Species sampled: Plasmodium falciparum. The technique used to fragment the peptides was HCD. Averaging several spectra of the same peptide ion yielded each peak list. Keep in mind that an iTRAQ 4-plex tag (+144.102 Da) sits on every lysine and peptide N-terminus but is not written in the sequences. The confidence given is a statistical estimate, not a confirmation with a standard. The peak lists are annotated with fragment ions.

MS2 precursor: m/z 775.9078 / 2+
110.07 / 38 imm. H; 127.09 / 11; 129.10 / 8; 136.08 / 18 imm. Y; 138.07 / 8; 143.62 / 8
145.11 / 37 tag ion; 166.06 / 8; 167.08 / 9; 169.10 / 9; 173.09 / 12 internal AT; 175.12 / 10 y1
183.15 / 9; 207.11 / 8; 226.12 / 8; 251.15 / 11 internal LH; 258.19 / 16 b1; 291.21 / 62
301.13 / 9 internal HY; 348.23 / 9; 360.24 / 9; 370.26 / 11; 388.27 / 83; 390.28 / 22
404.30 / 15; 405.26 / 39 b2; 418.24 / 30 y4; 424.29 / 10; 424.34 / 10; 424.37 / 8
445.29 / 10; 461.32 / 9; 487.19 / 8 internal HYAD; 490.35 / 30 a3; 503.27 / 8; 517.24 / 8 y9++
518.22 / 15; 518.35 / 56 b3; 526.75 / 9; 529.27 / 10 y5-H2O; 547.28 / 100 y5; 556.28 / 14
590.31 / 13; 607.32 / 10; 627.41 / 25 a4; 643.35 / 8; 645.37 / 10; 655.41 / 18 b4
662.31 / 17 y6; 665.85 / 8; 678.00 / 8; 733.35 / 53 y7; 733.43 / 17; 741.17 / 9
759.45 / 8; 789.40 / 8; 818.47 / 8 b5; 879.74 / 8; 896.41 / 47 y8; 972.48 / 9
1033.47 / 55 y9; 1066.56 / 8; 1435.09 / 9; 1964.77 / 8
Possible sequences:
* IFLHYADEATAR - 0.99
Modified residues: only the fixed ones | Theoretical neutral mass: 1549.8011 Da